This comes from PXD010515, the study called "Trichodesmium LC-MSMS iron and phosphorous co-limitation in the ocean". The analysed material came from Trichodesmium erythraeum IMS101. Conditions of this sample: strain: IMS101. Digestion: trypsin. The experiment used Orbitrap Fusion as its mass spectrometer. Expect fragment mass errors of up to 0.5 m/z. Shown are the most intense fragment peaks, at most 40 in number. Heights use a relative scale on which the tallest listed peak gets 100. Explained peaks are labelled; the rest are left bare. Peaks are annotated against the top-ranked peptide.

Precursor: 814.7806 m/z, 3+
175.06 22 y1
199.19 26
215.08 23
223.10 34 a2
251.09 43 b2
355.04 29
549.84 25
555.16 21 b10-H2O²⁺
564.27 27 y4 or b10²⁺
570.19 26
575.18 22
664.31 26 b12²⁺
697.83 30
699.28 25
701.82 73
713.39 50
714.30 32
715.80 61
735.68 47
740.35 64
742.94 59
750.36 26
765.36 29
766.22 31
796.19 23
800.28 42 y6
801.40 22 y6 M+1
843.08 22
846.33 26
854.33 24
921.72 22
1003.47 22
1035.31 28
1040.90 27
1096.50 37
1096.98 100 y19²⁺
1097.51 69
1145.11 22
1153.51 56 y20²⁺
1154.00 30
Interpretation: HLLGRPPLDQAEISDHVLIYR
Est. probability: 90%
Formula: C110H176N32O31 | Error: +0.8 ppm | Matched intensity: 28% | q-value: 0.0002 | Source protein: Phycobilisome linker polypeptide (Tery_0985, Q117F9) | Location: 101-121 | Measured neutral mass: 2441.320 Da | Residues whose order the peaks leave open: L3-E12, I13-D15, H16-Y20